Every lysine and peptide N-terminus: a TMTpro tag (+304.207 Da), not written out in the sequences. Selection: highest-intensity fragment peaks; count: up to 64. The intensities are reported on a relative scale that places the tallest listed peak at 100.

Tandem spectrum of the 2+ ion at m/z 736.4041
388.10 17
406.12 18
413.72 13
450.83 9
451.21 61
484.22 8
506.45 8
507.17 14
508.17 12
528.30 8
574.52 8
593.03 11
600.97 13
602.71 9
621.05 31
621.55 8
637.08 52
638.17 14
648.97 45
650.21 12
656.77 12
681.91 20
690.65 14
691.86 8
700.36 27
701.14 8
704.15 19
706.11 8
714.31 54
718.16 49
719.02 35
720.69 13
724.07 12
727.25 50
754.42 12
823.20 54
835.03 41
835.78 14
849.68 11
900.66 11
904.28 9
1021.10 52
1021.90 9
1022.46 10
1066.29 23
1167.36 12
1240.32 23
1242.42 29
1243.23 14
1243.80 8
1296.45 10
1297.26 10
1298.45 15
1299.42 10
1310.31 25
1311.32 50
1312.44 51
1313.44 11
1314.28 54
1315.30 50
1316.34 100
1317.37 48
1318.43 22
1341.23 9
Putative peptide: TGGEGEWK
Confidence: 90%
Other possibilities: none
Modifications: only the fixed ones
Precursor error: -1.9 ppm
Share of listed intensity explained: 28%
Bonds covered: 5 of 7
Observed mass: 1470.794 Da
Peaks accounted for: b1 406.12, y1 451.21, y2 637.08, y2 iso1 638.17, b4 648.97, b5 706.11, parent-H2O++ 727.25, y4 823.20, b6 835.03, b7 1021.10, y7 1066.29

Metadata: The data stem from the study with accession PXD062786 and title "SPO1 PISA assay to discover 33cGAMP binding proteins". The sample was taken from Bacillus phage SPO1. Sample details: material: phage-infected cell lysate; extract: soluble protein after heat treatment (PISA); multiplexed conditions: buffer control, 3′3′-cGAMP 200 µM, 3′3′-cGG 200 µM; heat gradient 48–58 °C. Cleavage enzyme: trypsin. The mass spectrometer used was Orbitrap Eclipse, with CID as the fragmentation method. MS2 resolution: low (0.5 m/z tolerance).